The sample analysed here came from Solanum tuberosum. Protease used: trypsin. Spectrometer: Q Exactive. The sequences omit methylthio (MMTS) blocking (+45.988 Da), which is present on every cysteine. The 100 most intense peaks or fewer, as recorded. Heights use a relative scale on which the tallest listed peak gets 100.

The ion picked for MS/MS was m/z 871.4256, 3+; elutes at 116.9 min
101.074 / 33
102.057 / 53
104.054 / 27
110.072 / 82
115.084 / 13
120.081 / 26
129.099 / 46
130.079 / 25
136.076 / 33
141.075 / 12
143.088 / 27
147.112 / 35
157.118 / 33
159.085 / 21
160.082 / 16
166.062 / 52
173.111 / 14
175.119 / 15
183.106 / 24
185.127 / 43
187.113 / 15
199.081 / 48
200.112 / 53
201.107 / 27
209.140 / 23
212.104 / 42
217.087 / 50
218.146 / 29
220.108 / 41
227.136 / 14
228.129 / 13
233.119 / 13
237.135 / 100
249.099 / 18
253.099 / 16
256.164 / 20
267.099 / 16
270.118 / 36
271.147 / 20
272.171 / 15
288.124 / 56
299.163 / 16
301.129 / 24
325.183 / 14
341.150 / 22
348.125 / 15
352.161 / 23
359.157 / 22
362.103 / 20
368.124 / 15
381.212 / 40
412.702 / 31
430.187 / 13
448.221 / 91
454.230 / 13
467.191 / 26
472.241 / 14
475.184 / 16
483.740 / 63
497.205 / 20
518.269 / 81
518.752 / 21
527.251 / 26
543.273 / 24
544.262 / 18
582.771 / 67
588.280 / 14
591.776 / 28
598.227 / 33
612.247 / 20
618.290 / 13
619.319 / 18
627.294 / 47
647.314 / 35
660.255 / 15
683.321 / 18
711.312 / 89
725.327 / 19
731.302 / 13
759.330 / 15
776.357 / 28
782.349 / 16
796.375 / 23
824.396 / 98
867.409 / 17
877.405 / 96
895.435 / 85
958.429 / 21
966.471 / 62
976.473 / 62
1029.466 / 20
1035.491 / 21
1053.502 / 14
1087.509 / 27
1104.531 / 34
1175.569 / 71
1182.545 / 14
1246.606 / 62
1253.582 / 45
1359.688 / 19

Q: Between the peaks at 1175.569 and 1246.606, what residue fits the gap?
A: It works out to 71.037, which fits alanine (A) (residue mass 71.037).

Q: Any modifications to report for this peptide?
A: None.

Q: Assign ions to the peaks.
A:
ion	m/z
y1 +K	147.11
y3 +YA	381.21
y4 +H	518.27
y5 +E	647.31
y6 +E	776.36
y7 +T	877.41
y8 +V	976.47
y9 +Q	1104.53
y10 +A	1175.57
y11 +A	1246.61
y12 +L	1359.69
b2 +VH	237.14
b3 +D	352.16
b4 +D	467.19
b5 +M	598.23
b6 +L	711.31
b7 +L	824.40
b7^2	412.70
b8 +A	895.44
b8^2	448.22
b9 +A	966.47
b9^2	483.74
b10 +S	1053.50
b10^2	527.25
b11 +E	1182.55
b11^2	591.78
b12 +A	1253.58
b12^2	627.29
y6-NH3	759.33
y9-NH3	1087.51
b10-H2O	1035.49
b11-H2O^2	582.77
b12-H2O^2	618.29
a2	209.14
a6	683.32
internal LA	185.13
internal LAA	256.16
internal HY	301.13
internal AASE	359.16
internal DDM	362.10
internal DDML	475.18
immonium M	104.05
immonium H	110.07
immonium Y	136.08

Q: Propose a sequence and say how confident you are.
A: VHDDMLLAASEALAAQVTEEHYAK (confident)

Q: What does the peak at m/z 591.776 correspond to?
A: The identity of the m/z 591.776 peak is b11^2: the first 11 residues (VHDDMLLAASE), charge 2+.